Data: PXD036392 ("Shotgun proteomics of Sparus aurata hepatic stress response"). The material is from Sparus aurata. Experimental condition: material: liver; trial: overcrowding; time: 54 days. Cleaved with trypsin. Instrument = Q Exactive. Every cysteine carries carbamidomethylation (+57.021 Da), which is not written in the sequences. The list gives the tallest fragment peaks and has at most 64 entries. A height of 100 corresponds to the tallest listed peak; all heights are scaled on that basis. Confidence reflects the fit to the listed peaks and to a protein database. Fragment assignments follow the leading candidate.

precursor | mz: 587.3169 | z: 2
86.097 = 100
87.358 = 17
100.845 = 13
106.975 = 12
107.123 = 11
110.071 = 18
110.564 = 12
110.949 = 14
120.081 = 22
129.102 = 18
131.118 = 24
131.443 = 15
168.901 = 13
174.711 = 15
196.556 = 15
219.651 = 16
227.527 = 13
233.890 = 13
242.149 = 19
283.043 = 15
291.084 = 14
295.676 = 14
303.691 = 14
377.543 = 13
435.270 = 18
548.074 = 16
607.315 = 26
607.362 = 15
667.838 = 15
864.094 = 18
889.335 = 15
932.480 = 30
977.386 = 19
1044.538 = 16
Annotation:
y3+	435.270
y5+	607.315
y8+	932.480
b2+	242.149
L/I immonium	86.097
F immonium	120.081
ID: LQPLDGDIFR [fairly confident, 90%]
Mods: none | Formula: C53H84N14O16 | Error: +0.2 ppm | Bonds covered: 3 of 9 | From protein: Regucalcin (RGN, A0A671YSJ5) | Precursor neutral mass: 1172.619 Da | Residues whose order the peaks leave open: L1-Q2, P3-D5, G6-D7, I8-R10